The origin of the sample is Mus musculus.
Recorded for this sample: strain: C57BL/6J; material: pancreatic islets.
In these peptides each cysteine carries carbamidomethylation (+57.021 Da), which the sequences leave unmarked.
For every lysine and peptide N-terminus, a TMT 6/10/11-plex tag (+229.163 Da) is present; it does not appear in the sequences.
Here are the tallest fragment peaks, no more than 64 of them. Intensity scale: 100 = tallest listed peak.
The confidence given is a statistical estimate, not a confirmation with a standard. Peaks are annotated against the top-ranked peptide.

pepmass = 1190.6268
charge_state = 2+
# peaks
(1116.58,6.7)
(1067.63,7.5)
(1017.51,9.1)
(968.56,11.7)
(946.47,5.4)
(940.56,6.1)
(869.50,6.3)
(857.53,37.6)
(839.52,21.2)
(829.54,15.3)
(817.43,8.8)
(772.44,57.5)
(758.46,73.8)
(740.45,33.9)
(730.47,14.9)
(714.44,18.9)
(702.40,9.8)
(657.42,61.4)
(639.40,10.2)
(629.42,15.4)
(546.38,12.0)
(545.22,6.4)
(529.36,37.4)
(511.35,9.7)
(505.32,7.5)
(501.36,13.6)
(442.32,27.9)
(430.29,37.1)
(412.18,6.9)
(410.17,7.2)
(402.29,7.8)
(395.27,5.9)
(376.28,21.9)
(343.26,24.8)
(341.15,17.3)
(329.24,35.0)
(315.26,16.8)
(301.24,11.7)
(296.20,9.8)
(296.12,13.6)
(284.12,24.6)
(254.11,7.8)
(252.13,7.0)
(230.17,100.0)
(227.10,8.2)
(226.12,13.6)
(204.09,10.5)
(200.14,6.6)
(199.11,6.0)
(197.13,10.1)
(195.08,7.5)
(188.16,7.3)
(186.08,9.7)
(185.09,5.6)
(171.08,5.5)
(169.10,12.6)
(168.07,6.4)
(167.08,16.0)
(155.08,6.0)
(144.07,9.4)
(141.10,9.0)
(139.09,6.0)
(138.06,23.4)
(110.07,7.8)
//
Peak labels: {"376.28": "y(1)+", "505.32": "y(2)+", "343.26": "b(1)+", "430.29": "b(2)+", "529.36": "b(3)+", "657.42": "b(4)+", "772.44": "b(5)+", "869.50": "b(6)+", "968.56": "b(7)+", "1067.63": "b(8)+", "702.40": "y(4)-H3PO4+", "817.43": "y(5)-H3PO4+", "946.47": "y(6)-H3PO4+", "1017.51": "y(7)-H3PO4+", "1116.58": "y(8)-H3PO4+", "511.35": "b(3)-H2O+", "639.40": "b(4)-H2O+", "315.26": "a(1)+", "402.29": "a(2)+", "501.36": "a(3)+", "629.42": "a(4)+", "940.56": "a(7)+", "296.20": "internal PVV", "341.15": "internal QDP", "395.27": "internal PVVV", "230.17": "whole tag"}
Candidate sequences:
1) LSVQDPVVVVAEDS(+79.97)QEK | 0.99
Chemical formula: C95[13C]8H173N22[15N]2O37P; Calculated mass: 2379.2340 Da; Error: +2.1 ppm; Bond coverage: 10 of 16